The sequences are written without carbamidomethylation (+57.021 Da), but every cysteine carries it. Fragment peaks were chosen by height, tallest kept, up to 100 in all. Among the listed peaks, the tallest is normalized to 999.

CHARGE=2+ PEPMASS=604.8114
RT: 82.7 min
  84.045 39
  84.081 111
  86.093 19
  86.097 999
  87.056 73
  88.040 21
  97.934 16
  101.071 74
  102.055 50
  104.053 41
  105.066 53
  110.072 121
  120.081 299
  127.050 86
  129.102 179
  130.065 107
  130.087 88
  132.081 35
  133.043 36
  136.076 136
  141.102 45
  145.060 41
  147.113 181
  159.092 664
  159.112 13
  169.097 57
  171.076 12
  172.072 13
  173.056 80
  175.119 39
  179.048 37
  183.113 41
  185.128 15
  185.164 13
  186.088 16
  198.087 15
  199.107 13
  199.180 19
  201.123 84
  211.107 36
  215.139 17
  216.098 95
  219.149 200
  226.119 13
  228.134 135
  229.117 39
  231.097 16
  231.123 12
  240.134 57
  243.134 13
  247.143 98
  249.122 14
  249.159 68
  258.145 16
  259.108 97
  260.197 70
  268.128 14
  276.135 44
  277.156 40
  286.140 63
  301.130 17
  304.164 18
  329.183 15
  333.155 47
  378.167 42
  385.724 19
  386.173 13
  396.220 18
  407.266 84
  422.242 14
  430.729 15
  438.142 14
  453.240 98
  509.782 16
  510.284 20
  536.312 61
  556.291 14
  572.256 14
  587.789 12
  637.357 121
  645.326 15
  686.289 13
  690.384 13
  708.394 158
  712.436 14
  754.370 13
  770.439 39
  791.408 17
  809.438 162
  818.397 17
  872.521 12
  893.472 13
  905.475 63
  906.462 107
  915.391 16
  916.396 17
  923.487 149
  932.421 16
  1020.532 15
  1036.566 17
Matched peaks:
y1: 147.113
y2: 260.197
y3: 407.266
y4: 536.312
y5: 637.357
y6: 708.394
y7: 809.438
y8: 923.487
y9: 1036.566
b2: 173.056
b3: 286.140
y1-H2O: 129.102
y1-NH3: 130.087
y6-H2O: 690.384
y7-H2O^2+: 396.220
y8-H2O: 905.475
y8-NH3: 906.462
y8-H2O^2+: 453.240
y9-H2O^2+: 509.782
b3-H2O: 268.128
a2: 145.060
a3: 258.145
internal NT-H2O: 198.087
internal DL-CO: 201.123
internal NT: 216.098
internal LN: 228.134
internal DL: 229.117
internal TE: 231.097
internal LNT: 329.183
internal TEF: 378.167
imm E-H2O: 84.045
imm K-NH3: 84.081
imm L/I: 86.097
imm N: 87.056
imm D: 88.040
imm E: 102.055
imm F: 120.081
y9-H2O^2+ iso1: 510.284
Candidate: GDLNTATEFLK (99%)
Mods: none | Molecular formula: C53H85N13O19 | Share of listed intensity explained: 58% | Backbone bonds with an ion: 9 of 10 | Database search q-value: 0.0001 | Residues whose order the peaks leave open: G1-D2

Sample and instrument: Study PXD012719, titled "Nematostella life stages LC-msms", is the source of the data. Sample: Nematostella vectensis. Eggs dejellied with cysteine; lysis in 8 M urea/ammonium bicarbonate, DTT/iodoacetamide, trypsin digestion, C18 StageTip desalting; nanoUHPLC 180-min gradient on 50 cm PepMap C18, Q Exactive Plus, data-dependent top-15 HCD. Protease for the digest: trypsin. Fragmentation was done with HCD.